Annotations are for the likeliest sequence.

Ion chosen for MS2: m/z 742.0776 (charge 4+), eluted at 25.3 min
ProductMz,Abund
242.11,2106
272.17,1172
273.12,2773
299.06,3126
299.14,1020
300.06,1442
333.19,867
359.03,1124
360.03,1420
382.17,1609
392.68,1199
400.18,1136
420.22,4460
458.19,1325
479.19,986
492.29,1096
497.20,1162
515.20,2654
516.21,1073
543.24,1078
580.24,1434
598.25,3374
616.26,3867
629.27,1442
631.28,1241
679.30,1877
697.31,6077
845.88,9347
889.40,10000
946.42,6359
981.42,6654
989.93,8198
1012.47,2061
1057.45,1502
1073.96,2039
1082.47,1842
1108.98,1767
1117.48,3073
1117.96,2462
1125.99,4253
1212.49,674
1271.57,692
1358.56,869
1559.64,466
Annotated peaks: 333.19 -> y2, 420.22 -> y3, 845.88 -> y15²⁺, 889.40 -> y16²⁺, 946.42 -> y17²⁺, 631.28 -> y17³⁺, 989.93 -> y18²⁺, 1082.47 -> y20²⁺, 1125.99 -> y21²⁺, 242.11 -> b3, 299.14 -> b4, 400.18 -> b5, 616.26 -> b7, 981.42 -> y18-NH3²⁺, 1073.96 -> y20-NH3²⁺, 1117.48 -> y21-NH3²⁺, 382.17 -> b5-H2O, 497.20 -> b6-H2O, 598.25 -> b7-H2O, 697.31 -> b8-H2O, 1057.45 -> b12-NH3, 273.12 -> int(SGQ), 458.19 -> int(PSGTD)
Top hit: GPSGTDTVSGQSNSGNNGNNGKDREDSWK (prob. 0.90)
Modified residues: none
Elemental formula: C116H181N41O51
Monoisotopic mass: 2964.2830 Da
Precursor mass error: -0.6 ppm
Explained intensity: 74%
Bond coverage: 12 of 28
Source protein: Trinucleotide repeat-containing gene 6B protein (Tnrc6b, Q8BKI2)
Precursor neutral mass: 2964.281 Da
Order not fixed by the main ion series: G1-S3, D6-T7, G10-Q11, G15-D26, W28-K29

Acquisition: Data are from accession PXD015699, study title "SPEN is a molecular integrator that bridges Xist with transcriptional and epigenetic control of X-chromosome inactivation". The sample analysed here came from Mus musculus. Sample conditions: material: nuclear extract; extract: GFP-trap immunoprecipitate. Digested with trypsin. Which instrument and fragmentation? Q Exactive HF-X and HCD.